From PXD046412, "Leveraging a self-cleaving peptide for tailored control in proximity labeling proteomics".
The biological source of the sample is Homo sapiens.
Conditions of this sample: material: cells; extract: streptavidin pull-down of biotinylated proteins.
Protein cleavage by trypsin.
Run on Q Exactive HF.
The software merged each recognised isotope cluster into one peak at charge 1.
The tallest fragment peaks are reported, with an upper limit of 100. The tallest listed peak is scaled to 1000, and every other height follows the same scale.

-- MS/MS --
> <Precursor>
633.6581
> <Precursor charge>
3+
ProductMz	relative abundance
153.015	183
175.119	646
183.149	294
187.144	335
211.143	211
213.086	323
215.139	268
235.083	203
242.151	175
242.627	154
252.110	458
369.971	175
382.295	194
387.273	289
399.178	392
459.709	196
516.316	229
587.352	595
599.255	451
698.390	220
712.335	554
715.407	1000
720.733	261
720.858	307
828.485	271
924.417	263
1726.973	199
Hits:
  NHFAEIETELQAELVR | very strong, 99%
PTMs: none
Molecular formula: C83H131N23O28
Theoretical neutral mass: 1897.9534 Da
Precursor mass error: -0.5 ppm
Matched intensity: 65%
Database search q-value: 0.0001
Protein: Chromosome-associated kinesin KIF4A (KIF4A, O95239)
Residues: 907-922
Neutral mass: 1897.952 Da
Order not shown by the fragments: N1-H2, A4-E5, E7-E9, L14-V15
Matched peaks:
715.407 → y6
175.119 → y1
587.352 → y5
712.335 → b6
252.110 → b2
599.255 → b5
399.178 → b3
387.273 → y3
828.485 → y7
924.417 → b8-H2O
516.316 → y4
698.390 → y6-NH3
235.083 → b2-NH3
242.151 → LQ internal